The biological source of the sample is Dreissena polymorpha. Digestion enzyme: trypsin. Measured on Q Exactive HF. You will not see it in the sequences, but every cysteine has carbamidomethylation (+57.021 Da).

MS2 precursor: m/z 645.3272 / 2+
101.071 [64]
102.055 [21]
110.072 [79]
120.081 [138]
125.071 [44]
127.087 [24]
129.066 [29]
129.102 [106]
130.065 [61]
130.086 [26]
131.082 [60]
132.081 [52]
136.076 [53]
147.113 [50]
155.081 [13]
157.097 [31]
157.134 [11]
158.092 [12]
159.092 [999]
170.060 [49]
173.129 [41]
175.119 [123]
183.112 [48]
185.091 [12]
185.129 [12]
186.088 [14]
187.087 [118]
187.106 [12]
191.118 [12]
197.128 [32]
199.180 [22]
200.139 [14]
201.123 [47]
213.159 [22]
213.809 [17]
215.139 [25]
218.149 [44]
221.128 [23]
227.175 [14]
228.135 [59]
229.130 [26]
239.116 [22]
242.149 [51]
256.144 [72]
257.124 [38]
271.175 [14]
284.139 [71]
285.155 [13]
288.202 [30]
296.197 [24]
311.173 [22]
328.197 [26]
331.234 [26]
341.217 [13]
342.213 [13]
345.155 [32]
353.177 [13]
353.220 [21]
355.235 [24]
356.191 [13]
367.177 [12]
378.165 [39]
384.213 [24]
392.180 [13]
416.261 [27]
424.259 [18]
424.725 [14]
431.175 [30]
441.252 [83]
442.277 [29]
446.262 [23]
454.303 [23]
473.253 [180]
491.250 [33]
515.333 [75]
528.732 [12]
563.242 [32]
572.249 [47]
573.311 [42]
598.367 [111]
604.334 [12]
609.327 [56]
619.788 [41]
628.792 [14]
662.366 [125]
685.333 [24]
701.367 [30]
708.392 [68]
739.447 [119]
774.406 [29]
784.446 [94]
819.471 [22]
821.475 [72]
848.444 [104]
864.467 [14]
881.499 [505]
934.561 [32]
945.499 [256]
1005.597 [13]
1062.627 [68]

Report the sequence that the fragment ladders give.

Charge 2+ and m/z 645.3272 put the neutral mass of the precursor at 1288.640 Da.

y ladder (C-terminus first), start = water + proton (19.018):
y1 175.119: +156.101 = R
y2 288.202: +113.083 = L/I
y3 416.261: +128.059 = Q
y4 515.333: +99.072 = V
y5 662.366: +147.033 = M(+15.99)
y6 848.444: +186.078 = W
y7 945.499: +97.055 = P
Delta mass, final y ion to intact peptide (MH+): 344.15 = a gap of unknown composition

The steps fix {344.15}PWM[+15.9949]VQLR, where a mass stands for residues that they leave open. Any L could be I.

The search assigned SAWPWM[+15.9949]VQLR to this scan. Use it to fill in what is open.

344.15 = SAW (calculated 344.148)
Its calculated mass is 1288.639 Da, and the precursor gives 1288.640.

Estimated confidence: very high, 99%
Fragment ions:
| m/z | ion |
|---|---|
| 101.07 | immonium Q |
| 131.08 | a2 |
| 158.09 | y1-NH3 |
| 159.09 | immonium W |
| 175.12 | y1 |
| 271.18 | y2-NH3 |
| 288.20 | y2 |
| 341.22 | int VQL |
| 345.16 | b3 |
| 416.26 | y3 |
| 424.73 | y6^2 |
| 431.18 | int PWM[+15.9949] |
| 441.25 | y7-CH4SO^2 |
| 473.25 | y7^2 |
| 515.33 | y4 |
| 598.37 | y5-CH4SO |
| 662.37 | y5 |
| 784.45 | y6-CH4SO |
| 848.44 | y6 |
| 881.50 | y7-CH4SO |
| 945.50 | y7 |